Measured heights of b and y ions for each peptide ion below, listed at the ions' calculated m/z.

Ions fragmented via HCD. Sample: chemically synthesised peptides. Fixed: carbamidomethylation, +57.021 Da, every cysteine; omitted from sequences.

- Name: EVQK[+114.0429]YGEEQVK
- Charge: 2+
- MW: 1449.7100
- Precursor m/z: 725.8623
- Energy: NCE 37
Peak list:
147.113 240 = y1
229.118 130 = b2
246.181 280 = y2
374.240 90 = y3
503.282 230 = y4
632.325 90 = y5
689.346 899 = y6
852.410 999 = y7
1077.485 60 = b8
1094.548 300 = y8
1222.606 50 = y9

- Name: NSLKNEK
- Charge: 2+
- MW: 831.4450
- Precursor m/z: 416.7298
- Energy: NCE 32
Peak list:
147.113 490 = y1
202.082 470 = b2
259.650 30 = y4++
276.155 150 = y2
315.166 190 = b3
316.192 200 = y5++
359.708 979 = y6++
390.198 999 = y3
443.261 90 = b4
518.293 919 = y4
557.304 30 = b5
631.377 959 = y5
686.347 80 = b6
718.409 779 = y6

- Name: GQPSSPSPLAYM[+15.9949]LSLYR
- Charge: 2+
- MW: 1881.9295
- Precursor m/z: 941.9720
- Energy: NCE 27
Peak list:
175.119 40 = y1
186.087 220 = b2
283.140 20 = b3
338.182 40 = y2
370.172 30 = b4
451.266 30 = y3
457.204 120 = b5
538.298 60 = y4
621.831 200 = y10++
641.289 20 = b7
651.382 40 = y5
665.347 30 = y11++
713.874 210 = y12++
757.390 120 = y13++
798.418 70 = y6
800.906 20 = y14++
849.432 999 = y15++
961.481 130 = y7
1032.518 110 = y8
1145.602 20 = y9
1242.655 230 = y10
1329.687 60 = y11
1426.740 450 = y12
1513.772 80 = y13
1600.804 50 = y14
1697.857 90 = y15

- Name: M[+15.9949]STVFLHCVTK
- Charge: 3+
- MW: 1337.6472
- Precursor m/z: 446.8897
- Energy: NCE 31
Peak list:
147.113 300 = y1
235.075 110 = b2
248.160 250 = y2
322.663 450 = y5++
347.229 70 = y3
379.205 320 = y6++
452.739 999 = y7++
502.273 450 = y8++
507.260 549 = y4
552.797 120 = y9++
596.313 90 = y10++
644.318 849 = y5
695.343 20 = b6
757.403 440 = y6
904.471 500 = y7
1003.539 60 = y8

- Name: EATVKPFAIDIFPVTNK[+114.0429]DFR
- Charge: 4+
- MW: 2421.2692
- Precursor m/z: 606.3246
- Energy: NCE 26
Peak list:
175.119 20 = y1
201.087 30 = b2
322.187 190 = y2
364.193 20 = y8+++
413.216 20 = y9+++
437.214 30 = y3
447.725 40 = y6++
497.259 20 = y7++
526.947 10 = y12+++
536.787 80 = b10++
545.786 999 = y8++
593.329 30 = b11++
619.320 609 = y9++
632.000 10 = y15+++
666.864 10 = b12++
674.698 10 = y16+++
675.862 80 = y10++
679.352 30 = y4
707.721 10 = y17+++
733.375 230 = y11++
741.404 30 = y18+++
789.917 40 = y12++
793.395 90 = y5
825.436 10 = y13++
844.456 90 = b8
872.469 30 = b16++
894.443 250 = y6
947.497 20 = y15++
993.511 60 = y7
1072.567 80 = b10
1090.564 380 = y8
1185.651 10 = b11
1237.632 30 = y9

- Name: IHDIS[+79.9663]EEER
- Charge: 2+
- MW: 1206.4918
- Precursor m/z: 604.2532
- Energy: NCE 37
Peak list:
175.119 450 = y1
251.150 999 = b2
304.162 500 = y2
366.177 390 = b3
433.204 160 = y3
479.261 40 = b4
547.711 160 = y8++
562.247 130 = y4
729.245 30 = y5
957.356 80 = y7

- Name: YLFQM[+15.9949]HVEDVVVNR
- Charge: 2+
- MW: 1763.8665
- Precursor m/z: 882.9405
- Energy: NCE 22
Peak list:
289.162 220 = y2
388.230 300 = y3
487.299 260 = y4
586.367 579 = y5
671.333 320 = y11++
699.317 100 = b5
701.394 80 = y6
744.867 999 = y12++
801.409 100 = y13++
830.437 420 = y7
836.376 190 = b6
929.505 110 = y8
935.444 340 = b7
1066.564 370 = y9
1179.514 390 = b9
1213.599 100 = y10
1278.582 90 = b10
1377.651 210 = b11
1476.719 70 = b12

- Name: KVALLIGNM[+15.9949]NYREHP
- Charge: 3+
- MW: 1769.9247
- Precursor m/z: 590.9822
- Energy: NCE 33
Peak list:
116.071 999 = y1
228.171 150 = b2
299.208 125 = b3
412.292 100 = b4
525.376 75 = b5
538.273 75 = y4
538.733 50 = y8++
567.243 200 = y9++
623.785 200 = y10++
638.460 50 = b6
680.327 200 = y11++
701.337 175 = y5
736.869 100 = y12++
759.909 75 = b13++
772.388 275 = y13++
815.379 125 = y6
821.922 75 = y14++
828.438 100 = b14++
1133.479 225 = y9
1246.563 75 = y10

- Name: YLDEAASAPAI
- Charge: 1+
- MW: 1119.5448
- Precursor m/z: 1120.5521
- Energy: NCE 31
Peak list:
203.139 50 = y2
277.155 130 = b2
300.192 999 = y3
371.229 200 = y4
392.182 390 = b3
521.224 200 = b4
592.261 210 = b5
663.298 180 = b6
750.330 140 = b7
821.368 110 = b8

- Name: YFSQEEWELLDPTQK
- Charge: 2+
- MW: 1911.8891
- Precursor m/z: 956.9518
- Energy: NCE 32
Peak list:
147.113 30 = y1
275.171 70 = y2
311.139 200 = b2
376.219 50 = y3
398.171 50 = b3
473.272 999 = y4
588.299 220 = y5
655.272 10 = b5
701.383 150 = y6
784.315 10 = b6
814.467 170 = y7
943.509 180 = y8
1129.589 230 = y9
1258.631 150 = y10
1387.674 110 = y11
1515.733 10 = y12
1602.765 90 = y13

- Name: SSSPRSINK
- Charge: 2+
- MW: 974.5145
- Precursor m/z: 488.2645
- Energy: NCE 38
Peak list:
147.113 999 = y1
175.071 380 = b2
261.156 260 = y2
357.716 140 = y6++
401.233 210 = y7++
444.749 160 = y8++
515.257 200 = b5
602.289 390 = b6
714.426 749 = y6
801.458 789 = y7
829.416 430 = b8